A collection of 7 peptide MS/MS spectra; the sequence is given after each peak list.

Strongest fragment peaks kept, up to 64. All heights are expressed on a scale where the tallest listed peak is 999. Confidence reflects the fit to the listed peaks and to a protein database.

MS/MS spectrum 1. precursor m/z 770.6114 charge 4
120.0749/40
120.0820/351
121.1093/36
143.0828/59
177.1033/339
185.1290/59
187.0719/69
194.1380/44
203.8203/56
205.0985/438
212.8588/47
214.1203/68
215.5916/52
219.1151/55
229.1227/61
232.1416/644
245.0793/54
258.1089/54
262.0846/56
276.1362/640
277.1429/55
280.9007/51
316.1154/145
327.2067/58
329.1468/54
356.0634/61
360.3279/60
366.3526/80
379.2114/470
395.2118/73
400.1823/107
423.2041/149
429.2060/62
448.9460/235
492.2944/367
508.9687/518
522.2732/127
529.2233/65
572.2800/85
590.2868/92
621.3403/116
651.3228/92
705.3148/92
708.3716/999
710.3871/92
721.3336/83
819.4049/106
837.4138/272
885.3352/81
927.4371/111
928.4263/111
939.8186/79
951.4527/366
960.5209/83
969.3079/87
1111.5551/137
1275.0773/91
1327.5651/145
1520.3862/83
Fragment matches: y2 +GR (232.1416) | y3 +F (379.2114) | y4 +L (492.2944) | y5 +E (621.3403) | y6 +S (708.3716) | y7 +E (837.4138) | y8 +N (951.4527) | y11 +DNM[+15.9949] (1327.5651) | b2 +GF (205.0985) | b3 +A (276.1362) | b4 +F (423.2041) | b5 +V (522.2732) | b6 +E (651.3228) | b8 +FE (927.4371) | b10 +LA (1111.5551) | y7-H2O (819.4049) | a2 (177.1033) | a4 (395.2118) | internal AA (143.0828) | internal LA (185.1290) | internal DA (187.0719) | internal AAA (214.1203) | internal FA (219.1151) | internal ED (245.0793) | internal DAA (258.1089) | internal NM[+15.9949] (262.0846) | internal AED (316.1154) | internal AAAI (327.2067) | internal DAAA (329.1468) | F immonium (120.0820)
Match: GFAFVEFELAEDAAAAIDNM[+15.9949]NESELFGR - firm, 99%

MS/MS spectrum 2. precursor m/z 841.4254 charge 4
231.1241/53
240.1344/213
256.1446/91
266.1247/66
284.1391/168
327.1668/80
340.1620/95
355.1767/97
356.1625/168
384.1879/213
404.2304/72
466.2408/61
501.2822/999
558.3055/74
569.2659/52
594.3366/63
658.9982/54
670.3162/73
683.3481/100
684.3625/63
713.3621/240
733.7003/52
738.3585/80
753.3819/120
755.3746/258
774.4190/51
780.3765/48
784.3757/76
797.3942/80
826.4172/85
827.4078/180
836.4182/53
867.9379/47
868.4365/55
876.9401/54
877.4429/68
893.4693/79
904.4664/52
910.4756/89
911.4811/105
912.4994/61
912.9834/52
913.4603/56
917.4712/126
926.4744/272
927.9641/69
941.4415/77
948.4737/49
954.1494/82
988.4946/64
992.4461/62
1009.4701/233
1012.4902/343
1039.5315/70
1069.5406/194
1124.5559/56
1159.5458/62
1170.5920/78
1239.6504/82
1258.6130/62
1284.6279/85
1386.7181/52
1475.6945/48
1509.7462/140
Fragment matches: y3 +WAK (404.2304) | y4 +P (501.2822) | y6 +PD (713.3621) | y7 +N (827.4078) | y10 +GGK (1069.5406) | y11 +T (1170.5920) | y12 +N (1284.6279) | y14 +PQ (1509.7462) | y14(2+) (755.3746) | y18(3+) (658.9982) | internal PQN (340.1620) | internal PWA (355.1767) | internal HQTV (466.2408)
Match: [+42.0106]-C[+57.0215]LVEKGDVAFVKHQTVPQNTGGKNPDPWAK - good, 90%

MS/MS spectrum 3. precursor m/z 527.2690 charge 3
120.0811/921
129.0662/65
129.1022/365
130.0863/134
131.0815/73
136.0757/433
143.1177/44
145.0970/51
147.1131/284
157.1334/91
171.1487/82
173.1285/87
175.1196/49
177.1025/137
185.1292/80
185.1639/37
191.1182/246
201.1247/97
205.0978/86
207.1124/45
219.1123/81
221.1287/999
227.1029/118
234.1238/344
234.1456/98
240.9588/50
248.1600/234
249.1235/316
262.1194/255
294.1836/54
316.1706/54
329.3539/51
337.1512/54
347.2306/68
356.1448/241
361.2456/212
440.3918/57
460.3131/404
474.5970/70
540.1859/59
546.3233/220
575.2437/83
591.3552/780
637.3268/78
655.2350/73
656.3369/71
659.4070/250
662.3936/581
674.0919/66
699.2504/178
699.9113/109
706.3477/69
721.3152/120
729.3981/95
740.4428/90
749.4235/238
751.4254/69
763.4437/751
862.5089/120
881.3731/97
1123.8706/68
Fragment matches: y1 +K (147.1131) | y2 +T (248.1600) | y3 +L (361.2456) | y4 +V (460.3131) | y5 +M (591.3552) | y6 +A (662.3936) | y7 +S (749.4235) | y8 +I (862.5089) | y1-H2O (129.1022) | y1-NH3 (130.0863) | internal PEE (356.1448) | F immonium (120.0811)
Match: [+43.0058]-TFAPEEISAMVLTK - good, 90%

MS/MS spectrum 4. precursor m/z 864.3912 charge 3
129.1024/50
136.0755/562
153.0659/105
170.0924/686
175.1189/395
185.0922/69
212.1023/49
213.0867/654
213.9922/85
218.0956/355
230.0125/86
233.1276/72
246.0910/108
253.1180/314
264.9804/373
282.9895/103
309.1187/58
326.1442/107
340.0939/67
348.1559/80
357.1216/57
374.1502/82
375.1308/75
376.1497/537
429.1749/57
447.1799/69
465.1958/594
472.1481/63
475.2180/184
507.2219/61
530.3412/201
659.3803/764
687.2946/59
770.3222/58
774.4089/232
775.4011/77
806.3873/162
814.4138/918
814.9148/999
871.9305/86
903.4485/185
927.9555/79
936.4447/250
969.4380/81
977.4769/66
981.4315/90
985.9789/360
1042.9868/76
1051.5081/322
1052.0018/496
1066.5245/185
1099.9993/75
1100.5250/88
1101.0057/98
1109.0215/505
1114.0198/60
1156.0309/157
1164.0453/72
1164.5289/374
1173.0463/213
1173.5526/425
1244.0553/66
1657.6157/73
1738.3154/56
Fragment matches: y1 +R (175.1189) | y4 +INK (530.3412) | y5 +E (659.3803) | y6 +D (774.4089) | y7 +E (903.4485) | y8 +Y (1066.5245) | y12(2+) (814.4138) | y13(2+) +D (871.9305) | y14(2+) +E (936.4447) | y15(2+) +V (985.9789) | y16(2+) +M (1051.5081) | y17(2+) +D (1109.0215) | y18(2+) +Q (1173.0463) | b2 +NM (246.0910) | b3 +Q (374.1502) | y15-NH3(2+) (977.4769) | y16-NH3(2+) (1042.9868) | y17-H2O(2+) (1099.9993) | y18-H2O(2+) (1164.0453) | y18-NH3(2+) (1164.5289) | b3-NH3 (357.1216) | b4-NH3 (472.1481) | a2 (218.0956) | internal MQD (375.1308) | Y immonium (136.0755) | y12(2+) iso1 (814.9148) | y16(2+) iso1 (1052.0018) | y18(2+) iso1 (1173.5526)
Match: NMQDMVEDYRNKYEDEINKR via the M+1 peak - good, 90%

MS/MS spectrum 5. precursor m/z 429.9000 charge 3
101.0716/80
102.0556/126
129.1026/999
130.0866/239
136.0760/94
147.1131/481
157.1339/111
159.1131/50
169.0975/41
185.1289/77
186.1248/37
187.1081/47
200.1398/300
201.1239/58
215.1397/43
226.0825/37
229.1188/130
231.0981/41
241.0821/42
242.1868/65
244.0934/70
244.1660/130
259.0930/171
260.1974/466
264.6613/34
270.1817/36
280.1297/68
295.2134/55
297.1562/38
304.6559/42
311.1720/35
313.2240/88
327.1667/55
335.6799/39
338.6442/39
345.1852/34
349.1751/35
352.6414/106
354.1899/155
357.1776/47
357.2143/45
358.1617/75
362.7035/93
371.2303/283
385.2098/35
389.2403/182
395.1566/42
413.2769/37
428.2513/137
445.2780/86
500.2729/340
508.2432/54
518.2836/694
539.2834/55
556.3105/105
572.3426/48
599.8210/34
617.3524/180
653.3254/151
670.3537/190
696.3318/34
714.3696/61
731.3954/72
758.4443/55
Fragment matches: y1 +K (147.1131) | y2 +L (260.1974) | y3 +E (389.2403) | y4 +E (518.2836) | y5 +V (617.3524) | y6 +N (731.3954) | b2 +AK (200.1398) | b3 +I (313.2240) | b4 +D (428.2513) | b5 +Q (556.3105) | b6 +N (670.3537) | b6(2+) (335.6799) | y1-H2O (129.1026) | y1-NH3 (130.0866) | y2-H2O (242.1868) | y3-H2O (371.2303) | y4-H2O (500.2729) | y6-NH3 (714.3696) | y10-NH3(2+) (599.8210) | b3-H2O (295.2134) | b5-NH3 (539.2834) | b6-NH3 (653.3254) | b6-NH3(2+) (327.1667) | internal ID-CO (201.1239) | internal ID (229.1188) | internal EE-CO (231.0981) | internal EE-H2O (241.0821) | internal DQ (244.0934) | internal EE (259.0930) | internal IDQ (357.1776) | internal KID (357.2143) | internal VEE (358.1617) | Q immonium (101.0716) | E immonium (102.0556)
Match: AKIDQNVEELK via the M+1 peak - good, 90%

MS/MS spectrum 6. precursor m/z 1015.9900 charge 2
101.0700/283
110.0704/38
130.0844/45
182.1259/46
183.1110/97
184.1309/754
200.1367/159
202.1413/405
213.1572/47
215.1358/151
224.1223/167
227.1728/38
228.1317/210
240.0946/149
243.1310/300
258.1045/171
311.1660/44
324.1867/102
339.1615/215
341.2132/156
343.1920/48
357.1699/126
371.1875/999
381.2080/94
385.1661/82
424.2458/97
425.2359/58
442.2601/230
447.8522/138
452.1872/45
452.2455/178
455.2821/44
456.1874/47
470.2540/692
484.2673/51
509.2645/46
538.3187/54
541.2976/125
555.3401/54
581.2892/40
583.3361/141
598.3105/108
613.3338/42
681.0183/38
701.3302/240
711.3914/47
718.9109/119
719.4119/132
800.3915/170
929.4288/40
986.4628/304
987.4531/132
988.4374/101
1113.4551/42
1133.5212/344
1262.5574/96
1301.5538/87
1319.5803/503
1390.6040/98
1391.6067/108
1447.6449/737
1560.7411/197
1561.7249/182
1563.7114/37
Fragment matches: y5 (541.2976) | y6 +C[+57.0215] (701.3302) | y7 +V (800.3915) | y8 +E (929.4288) | y9 +G (986.4628) | y10 +F (1133.5212) | y11 +E (1262.5574) | y12 +G (1319.5803) | y14 +GA (1447.6449) | y15 +I (1560.7411) | b2 +IE (243.1310) | b3 +Q (371.1875) | b4 +V (470.2540) | b5 +I (583.3361) | b7 +GA (711.3914) | y1-NH3 (130.0844) | b4-H2O (452.2455) | a2 (215.1358) | a3 (343.1920) | a4 (442.2601) | a5 (555.3401) | internal QV-CO (200.1367) | internal VI (213.1572) | internal QV (228.1317) | internal EQ-H2O (240.0946) | internal EQ (258.1045) | internal EQV-H2O (339.1615) | internal QVI (341.2132) | internal EQV (357.1699) | Q immonium (101.0700) | H immonium (110.0704)
Match: IEQVIGAGEFGEVC[+57.0215]SGHLK via the M+1 peak - good, 90%

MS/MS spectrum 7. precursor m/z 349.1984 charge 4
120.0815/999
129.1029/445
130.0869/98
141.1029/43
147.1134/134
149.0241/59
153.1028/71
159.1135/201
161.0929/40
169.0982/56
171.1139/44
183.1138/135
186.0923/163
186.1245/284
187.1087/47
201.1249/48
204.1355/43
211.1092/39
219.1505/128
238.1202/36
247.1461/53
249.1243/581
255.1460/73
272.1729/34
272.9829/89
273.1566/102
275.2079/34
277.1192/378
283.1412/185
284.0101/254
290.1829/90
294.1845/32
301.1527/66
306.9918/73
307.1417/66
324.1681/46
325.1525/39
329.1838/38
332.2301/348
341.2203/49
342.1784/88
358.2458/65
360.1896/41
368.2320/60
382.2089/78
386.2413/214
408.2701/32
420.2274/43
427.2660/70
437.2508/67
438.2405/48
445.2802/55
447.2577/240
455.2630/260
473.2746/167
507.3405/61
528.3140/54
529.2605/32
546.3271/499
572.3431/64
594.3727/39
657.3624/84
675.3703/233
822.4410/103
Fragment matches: y1 +K (147.1134) | y2 +K (275.2079) | y3 +G (332.2301) | y4 +D (447.2577) | y5 +V (546.3271) | y6 +E (675.3703) | y7 +F (822.4410) | b2 +KG (186.1245) | b3 +S (273.1566) | b4 +I (386.2413) | b5 +S (473.2746) | b6 +V (572.3431) | y1-H2O (129.1029) | y1-NH3 (130.0869) | y5-H2O (528.3140) | y6-H2O (657.3624) | y6-H2O(2+) (329.1838) | b2-NH3 (169.0982) | b3-H2O (255.1460) | b4-H2O (368.2320) | b5-H2O (455.2630) | a4 (358.2458) | a5 (445.2802) | internal SV-CO (159.1135) | internal SI-H2O (183.1138) | internal SV (187.1087) | internal SI (201.1249) | internal VF-CO (219.1505) | internal VF (247.1461) | internal FE-CO (249.1243) | internal FE (277.1192) | internal DGK (301.1527) | F immonium (120.0815)
Match: KGSISVFEVDGKK - firm, 99%

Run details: The biological material was derived from Homo sapiens. The peptides come from proteins digested with trypsin. Fragmentation was carried out by HCD.